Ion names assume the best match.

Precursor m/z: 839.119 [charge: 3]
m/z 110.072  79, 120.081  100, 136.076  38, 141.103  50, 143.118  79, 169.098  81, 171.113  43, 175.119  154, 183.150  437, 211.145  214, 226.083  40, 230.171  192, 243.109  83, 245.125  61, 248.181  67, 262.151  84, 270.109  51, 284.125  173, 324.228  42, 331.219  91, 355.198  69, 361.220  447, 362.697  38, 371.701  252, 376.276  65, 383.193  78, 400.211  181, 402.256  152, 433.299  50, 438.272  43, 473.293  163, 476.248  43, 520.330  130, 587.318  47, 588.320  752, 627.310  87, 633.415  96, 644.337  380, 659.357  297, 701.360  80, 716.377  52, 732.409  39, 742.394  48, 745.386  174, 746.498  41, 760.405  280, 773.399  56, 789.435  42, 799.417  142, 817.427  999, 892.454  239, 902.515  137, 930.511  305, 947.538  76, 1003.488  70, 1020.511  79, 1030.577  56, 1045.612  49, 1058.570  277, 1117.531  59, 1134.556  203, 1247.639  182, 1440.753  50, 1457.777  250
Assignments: 175.119 y1 +R | 262.151 y2 +S | 361.220 y3 +V | 476.248 y4 +N[+0.9840] | 644.337 y6 +PA | 745.386 y7 +T | 892.454 y8 +F | 1020.511 y9 +Q | 1134.556 y10 +N | 1247.639 y11 +L | 1457.777 y13 +PI | 331.219 b1 +[+229.1629]-T | 402.256 b2 +A | 473.293 b3 +A | 588.320 b4 +D | 659.357 b5 +A | 760.405 b6 +T | 817.427 b7 +G | 930.511 b8 +L | 1058.570 b9 +Q | 245.125 y2-NH3 | 627.310 y6-NH3 | 1003.488 y9-NH3 | 1117.531 y10-NH3 | 1440.753 y13-NH3 | 742.394 b6-H2O | 799.417 b7-H2O | 732.409 a6 | 789.435 a7 | 902.515 a8 | 1030.577 a9 | 141.103 PA-CO internal | 143.118 GL-CO internal | 169.098 PA internal | 171.113 GL internal | 183.150 PI-CO internal | 211.145 PI internal | 243.109 NQ internal | 284.125 PAN[+0.9840] internal | 324.228 PIL internal | 383.193 PAN[+0.9840]V internal | 438.272 PILN internal | 120.081 immonium F | 230.171 intact tag
Candidate: [+229.1629]-TAADATGLQPILNQFTPAN[+0.9840]VSR (high)
Modified residues: a TMT 6/10/11-plex tag on the N-terminus and deamidation on N19
Elemental formula: C107[13C]4H180N29[15N]O36
Matched intensity: 84%
Species: Mus musculus

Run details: Derived from Mus musculus. Sample details: strain: C57BL/6J; material: pancreatic islets.